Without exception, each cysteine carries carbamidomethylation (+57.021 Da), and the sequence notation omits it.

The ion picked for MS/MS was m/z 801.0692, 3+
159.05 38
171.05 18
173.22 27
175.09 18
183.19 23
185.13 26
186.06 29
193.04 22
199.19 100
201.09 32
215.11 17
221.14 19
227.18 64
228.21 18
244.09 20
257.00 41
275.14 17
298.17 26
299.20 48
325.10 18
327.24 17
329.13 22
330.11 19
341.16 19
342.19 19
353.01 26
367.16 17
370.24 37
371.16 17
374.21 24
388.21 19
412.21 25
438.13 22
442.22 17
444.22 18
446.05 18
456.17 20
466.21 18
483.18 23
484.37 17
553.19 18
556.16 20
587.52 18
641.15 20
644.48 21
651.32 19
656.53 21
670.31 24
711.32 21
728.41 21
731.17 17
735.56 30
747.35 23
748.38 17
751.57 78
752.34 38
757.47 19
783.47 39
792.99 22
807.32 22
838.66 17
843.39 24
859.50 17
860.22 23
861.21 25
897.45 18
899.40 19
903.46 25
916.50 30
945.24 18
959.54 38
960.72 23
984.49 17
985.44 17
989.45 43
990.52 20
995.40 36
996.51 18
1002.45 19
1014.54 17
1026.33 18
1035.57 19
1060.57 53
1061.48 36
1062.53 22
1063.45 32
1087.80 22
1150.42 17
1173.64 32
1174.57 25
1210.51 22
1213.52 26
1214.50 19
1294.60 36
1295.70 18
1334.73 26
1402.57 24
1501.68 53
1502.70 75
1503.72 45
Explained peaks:
175.09: y1+ +R
374.21: y3+ +KA
747.35: y6+ +EED
989.45: y8+ +EI
1060.57: y9+ +A
1173.64: y10+ +L
587.52: y10++
1501.68: y13+ +PAC
751.57: y13++
859.50: y15++ +SE
959.54: y17++ +LS
995.40: y18++ +A
227.18: b2+ +II
298.17: b3+ +A
299.20: b6++ +N[+0.9840]AL
1014.54: b19++
843.39: y7-NH3+
199.19: a2+
990.52: y8+ iso1
1061.48: y9+ iso1
1174.57: y10+ iso1
Putative peptide: IIAN[+0.9840]ALSSEPACLAEIEEDKAR
Reliability: 35%
Could also be: IIANALSSEPACLAEIEEDKAR selected as M+1, probability 10%

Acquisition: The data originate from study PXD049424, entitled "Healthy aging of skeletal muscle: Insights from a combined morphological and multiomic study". The biological source of the sample is Homo sapiens. Sample details: material: skeletal muscle biopsy; clinical group: healthy (no neuromuscular disorder); extract: whole tissue protein lysate, tryptic digest. Proteins were proteolysed with trypsin. Fragmentation by HCD; spectra measured on Orbitrap Fusion Lumos. Fragment m/z values are accurate only to about 0.5.